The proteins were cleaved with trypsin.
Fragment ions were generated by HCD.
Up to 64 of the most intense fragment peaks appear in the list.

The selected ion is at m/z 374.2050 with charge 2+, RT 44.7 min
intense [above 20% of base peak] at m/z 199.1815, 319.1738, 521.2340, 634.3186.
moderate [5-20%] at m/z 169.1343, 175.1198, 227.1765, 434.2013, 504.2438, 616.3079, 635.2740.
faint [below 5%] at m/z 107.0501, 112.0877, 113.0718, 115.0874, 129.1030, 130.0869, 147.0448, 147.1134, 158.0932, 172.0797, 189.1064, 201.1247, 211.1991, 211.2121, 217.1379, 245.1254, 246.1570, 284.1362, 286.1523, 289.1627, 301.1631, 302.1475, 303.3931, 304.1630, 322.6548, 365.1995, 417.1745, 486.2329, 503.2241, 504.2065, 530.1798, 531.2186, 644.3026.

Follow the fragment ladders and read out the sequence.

Neutral mass 746.395 Da (precursor m/z 374.2050, 2+).

The y ions, taken from the C-terminus, build up from water plus a proton (19.018):
y1 175.1198: +156.1020 = R
y3 319.1738: +144.0540 = possibly G + S (order not shown)
y4 434.2013: +115.0275 = D
y5 521.2340: +87.0327 = S
y6 634.3186: +113.0846 = L/I
Remainder from the last y ion to MH+: 113.08 = L/I

The steps fix LLSD(144.0540 Da)R, where a mass stands for residues that they leave open. I and L are not distinguished.

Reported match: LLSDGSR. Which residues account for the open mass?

144.0540 = GS (calculated 144.053)
Whole peptide: calculated 746.392 Da, measured 746.395.

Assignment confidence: 0.99
Fragment assignments:
R-NH3 immonium	112.0877
y1-NH3	158.0932
y1	175.1198
a2	199.1815
internal LS	201.1247
b2	227.1765
y2-NH3	245.1254
y3-H2O	301.1631
y3-NH3	302.1475
y3	319.1738
p-H2O 2+	365.1995
y4-NH3	417.1745
y4	434.2013
y5-H2O	503.2241
y5-NH3	504.2065
y5	521.2340
y6-H2O	616.3079
y6	634.3186